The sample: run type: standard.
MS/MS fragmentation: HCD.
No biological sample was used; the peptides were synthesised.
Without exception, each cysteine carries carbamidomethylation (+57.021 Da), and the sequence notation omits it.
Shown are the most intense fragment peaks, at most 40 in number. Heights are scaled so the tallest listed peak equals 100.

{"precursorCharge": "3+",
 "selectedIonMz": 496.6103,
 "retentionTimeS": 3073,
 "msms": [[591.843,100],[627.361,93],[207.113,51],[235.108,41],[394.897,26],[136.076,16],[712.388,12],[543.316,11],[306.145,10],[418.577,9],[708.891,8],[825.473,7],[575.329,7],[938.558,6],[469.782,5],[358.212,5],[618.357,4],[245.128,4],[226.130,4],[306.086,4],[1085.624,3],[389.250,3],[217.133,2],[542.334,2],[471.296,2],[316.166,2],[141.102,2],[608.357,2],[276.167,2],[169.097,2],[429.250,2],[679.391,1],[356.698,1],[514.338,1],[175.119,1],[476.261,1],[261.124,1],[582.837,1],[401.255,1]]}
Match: AYAPFLLHWITR
How sure: 0.99
Other possibilities: none in contention
Theoretical neutral mass: 1486.8085 Da; Error: +0.4 ppm; Residues whose order the peaks leave open: none
Matched peaks:
- 175.119: y1 +R
- 276.167: y2 +T
- 389.250: y3 +I
- 575.329: y4 +W
- 712.388: y5 +H
- 356.698: y5++
- 825.473: y6 +L
- 938.558: y7 +L
- 469.782: y7++
- 1085.624: y8 +F
- 543.316: y8++
- 591.843: y9++ +P
- 394.897: y9+++
- 627.361: y10++ +A
- 418.577: y10+++
- 708.891: y11++ +Y
- 235.108: b2 +AY
- 306.145: b3 +A
- 582.837: y9-H2O++
- 618.357: y10-H2O++
- 207.113: a2
- 141.102: int(AP-CO)
- 169.097: int(AP)
- 217.133: int(PF-CO)
- 245.128: int(PF)
- 316.166: int(APF)
- 358.212: int(PFL)
- 429.250: int(APFL)
- 471.296: int(PFLL)
- 608.357: int(PFLLH)
- 136.076: imm Y